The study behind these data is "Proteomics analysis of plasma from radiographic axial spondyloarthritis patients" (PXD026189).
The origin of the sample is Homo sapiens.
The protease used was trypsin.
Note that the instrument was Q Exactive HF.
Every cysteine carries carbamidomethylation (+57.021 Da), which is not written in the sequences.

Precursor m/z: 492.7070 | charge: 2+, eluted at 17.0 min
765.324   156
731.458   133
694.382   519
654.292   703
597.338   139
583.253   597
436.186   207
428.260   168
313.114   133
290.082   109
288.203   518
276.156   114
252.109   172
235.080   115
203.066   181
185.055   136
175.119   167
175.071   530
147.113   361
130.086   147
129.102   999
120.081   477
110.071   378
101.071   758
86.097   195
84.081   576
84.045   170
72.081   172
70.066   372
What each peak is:
m/z 84.045: imm(E-H2O)
m/z 84.081: imm(K-NH3)
m/z 101.071: imm(Q)
m/z 120.081: imm(F)
m/z 129.102: y1-H2O
m/z 130.086: y1-NH3
m/z 147.113: y1
m/z 175.071: a2
m/z 185.055: b2-H2O
m/z 203.066: b2
m/z 276.156: y2
m/z 313.114: b3-H2O
m/z 436.186: y3
m/z 583.253: y4
m/z 654.292: y5
m/z 765.324: y6-NH3
Match: DSQAFCEK, 99%
PTMs: only the fixed ones
Molecular formula: C40H61N11O16S
Theoretical neutral mass: 983.4018 Da
Precursor error: -2.4 ppm
Intensity explained: 66%
Cleavages seen: 6 of 7
Protein match: Alpha-2-macroglobulin (A2M, P01023)
Protein positions: 282-289
Species: Homo sapiens
Measured neutral mass: 983.399 Da